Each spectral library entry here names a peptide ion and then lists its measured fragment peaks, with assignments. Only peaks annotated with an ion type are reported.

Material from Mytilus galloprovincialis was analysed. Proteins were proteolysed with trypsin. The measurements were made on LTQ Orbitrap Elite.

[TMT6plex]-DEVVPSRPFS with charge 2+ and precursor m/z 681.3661
(112.087;14) immonium R-NH3,
(120.081;9) immonium F,
(230.170;64) whole tag,
(253.118;9) y2,
(341.194;16) internal PSR,
(345.197;26) b1,
(350.171;27) y3,
(446.245;23) a2,
(474.239;74) b2,
(489.244;13) y4-NH3,
(545.313;23) a3,
(573.308;100) b3,
(644.382;15) a4,
(672.377;83) b4,
(673.336;10) y6-NH3,
(690.357;28) y6,
(789.425;9) y7,
(888.492;16) y8,
(995.527;5) b7-NH3,
(1017.535;31) y9,
(1361.727;26) parent
How sure: high, 99%

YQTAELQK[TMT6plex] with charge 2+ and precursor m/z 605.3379
(102.055;3) immonium E,
(136.076;100) immonium Y,
(230.170;79) whole tag,
(275.102;6) b2-NH3,
(284.124;3) internal TAE-H2O,
(292.129;12) b2,
(302.134;5) internal TAE,
(375.167;3) b3-H2O,
(376.275;31) y1,
(487.308;7) y2-NH3,
(504.334;20) y2,
(617.416;18) y3,
(746.462;8) y4,
(817.493;4) y5,
(918.545;7) y6
How sure: high, 99%

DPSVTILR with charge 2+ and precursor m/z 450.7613
(158.092;15) y1-NH3,
(159.113;12) internal SV-CO,
(175.119;58) y1,
(185.092;60) a2,
(187.108;9) internal SV,
(187.144;6) internal TI-CO,
(195.076;7) b2-H2O,
(199.180;15) internal IL-CO,
(213.087;46) b2,
(215.139;9) internal TI,
(227.175;10) internal IL,
(272.124;15) a3,
(282.108;28) b3-H2O,
(300.119;24) b3,
(485.307;5) y4-NH3,
(502.335;100) y4,
(601.403;40) y5,
(688.435;26) y6
How sure: fairly high, 95%